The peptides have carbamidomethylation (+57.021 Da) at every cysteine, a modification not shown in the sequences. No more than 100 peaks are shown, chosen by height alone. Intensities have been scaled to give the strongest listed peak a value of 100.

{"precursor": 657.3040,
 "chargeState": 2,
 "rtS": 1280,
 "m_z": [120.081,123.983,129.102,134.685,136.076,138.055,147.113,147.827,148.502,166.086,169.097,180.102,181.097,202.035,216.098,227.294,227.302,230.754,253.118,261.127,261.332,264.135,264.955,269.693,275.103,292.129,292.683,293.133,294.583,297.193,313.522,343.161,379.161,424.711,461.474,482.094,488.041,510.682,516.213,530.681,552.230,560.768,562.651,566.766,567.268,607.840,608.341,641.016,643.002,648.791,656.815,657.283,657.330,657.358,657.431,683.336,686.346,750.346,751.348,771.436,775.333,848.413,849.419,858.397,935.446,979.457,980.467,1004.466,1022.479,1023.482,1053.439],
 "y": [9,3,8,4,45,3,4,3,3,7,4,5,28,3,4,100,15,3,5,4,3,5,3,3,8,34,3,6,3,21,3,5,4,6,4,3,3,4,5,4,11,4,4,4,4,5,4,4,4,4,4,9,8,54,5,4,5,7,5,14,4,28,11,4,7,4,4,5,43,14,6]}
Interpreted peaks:
mz,ion
166.086,y1 +F
253.118,y2 +S
552.230,y5 +PDS
848.413,y8 +PAK
424.711,y8 2+
935.446,y9 +S
1022.479,y10 +S
292.129,b2 +YQ
379.161,b3 +S
1004.466,y10-H2O
566.766,y11-H2O 2+
275.103,b2-NH3
264.135,a2
648.791,precursor-NH3 2+
169.097,int. PA
216.098,int. QS
297.193,int. PAK
343.161,int. SSPA
120.081,imm(F)
136.076,imm(Y)
293.133,b2 13C
567.268,y11-H2O 2+ 13C
849.419,y8 13C
1023.482,y10 13C
Assignment: YQSSPAKPDSSF (confidence 0.99)
Mods: none
Precursor error: -0.1 ppm
Matched intensity: 43%
Backbone bonds with an ion: 6 of 11
Protein: Band 3 anion transport protein (SLC4A1, P02730)
Organism: Homo sapiens
Residues the ladder does not order: Y1-Q2, P5-K7, P8-S10

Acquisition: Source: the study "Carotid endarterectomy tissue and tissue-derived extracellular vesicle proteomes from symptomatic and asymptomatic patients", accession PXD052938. The sample was obtained from Homo sapiens. Carotid endarterectomy specimens from symptomatic and asymptomatic patients were dissected into the maximally diseased plaque zone and adjacent marginal zones. Extracellular vesicles were isolated from each region and profiled by label-free proteomics alongside a subset of intact tissues. The aim is to see how the plaque vesicle proteome differs by symptom status and tissue region. Proteolysis: trypsin. Spectra were recorded on Orbitrap Exploris 480 using HCD fragmentation.